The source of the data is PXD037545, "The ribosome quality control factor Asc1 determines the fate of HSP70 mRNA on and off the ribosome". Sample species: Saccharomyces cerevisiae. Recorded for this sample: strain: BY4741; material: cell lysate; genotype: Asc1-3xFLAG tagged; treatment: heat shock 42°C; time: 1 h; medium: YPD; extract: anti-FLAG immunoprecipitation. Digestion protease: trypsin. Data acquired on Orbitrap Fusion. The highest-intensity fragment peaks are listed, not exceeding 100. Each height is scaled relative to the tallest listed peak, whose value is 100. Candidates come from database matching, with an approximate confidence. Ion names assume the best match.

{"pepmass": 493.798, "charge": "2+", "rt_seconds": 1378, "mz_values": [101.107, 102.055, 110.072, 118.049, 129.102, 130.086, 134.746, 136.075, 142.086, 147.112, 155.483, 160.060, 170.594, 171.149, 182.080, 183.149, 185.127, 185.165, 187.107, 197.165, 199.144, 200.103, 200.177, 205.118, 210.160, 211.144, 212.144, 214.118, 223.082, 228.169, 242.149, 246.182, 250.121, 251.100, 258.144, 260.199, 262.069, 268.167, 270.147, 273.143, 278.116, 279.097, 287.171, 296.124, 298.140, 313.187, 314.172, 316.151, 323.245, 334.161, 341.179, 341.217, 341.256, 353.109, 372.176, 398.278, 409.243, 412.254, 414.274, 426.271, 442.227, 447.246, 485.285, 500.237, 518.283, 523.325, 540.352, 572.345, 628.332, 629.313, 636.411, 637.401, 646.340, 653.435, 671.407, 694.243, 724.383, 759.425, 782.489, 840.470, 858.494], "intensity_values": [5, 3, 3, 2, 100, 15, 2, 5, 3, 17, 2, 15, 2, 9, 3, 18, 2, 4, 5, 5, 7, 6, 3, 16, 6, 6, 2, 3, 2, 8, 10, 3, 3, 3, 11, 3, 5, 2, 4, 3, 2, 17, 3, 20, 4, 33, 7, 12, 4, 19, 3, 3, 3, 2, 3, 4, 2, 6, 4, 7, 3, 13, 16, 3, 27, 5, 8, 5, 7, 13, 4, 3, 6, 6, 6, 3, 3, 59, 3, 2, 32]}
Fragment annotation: [(129.102, "y1-H2O+"), (759.425, "y6+"), (858.494, "y7+"), (147.112, "y1+"), (485.285, "precursor-NH3++"), (130.086, "y1-NH3+"), (629.313, "y5-NH3+"), (228.169, "b2+"), (628.332, "y5-H2O+"), (211.144, "b2-NH3+"), (646.340, "y5+"), (210.160, "b2-H2O+"), (101.107, "a1+"), (323.245, "b3-H2O+"), (372.176, "IEE internal"), (341.256, "b3+"), (260.199, "y2+"), (500.237, "IEEQ internal"), (200.177, "a2+"), (102.055, "imm E"), (840.470, "b7+")]
Hits:
1. KVIEEQLK (strong, 95%)
Modified residues: none | Calculated monoisotopic mass: 985.5808 Da | Bonds covered: 5 of 7 | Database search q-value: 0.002 | Source protein: Structural maintenance of chromosomes protein 4 (SMC4, Q12267) | Taxon: Saccharomyces cerevisiae | Observed mass: 985.581 Da | Peptide ends: one end was not made by the enzyme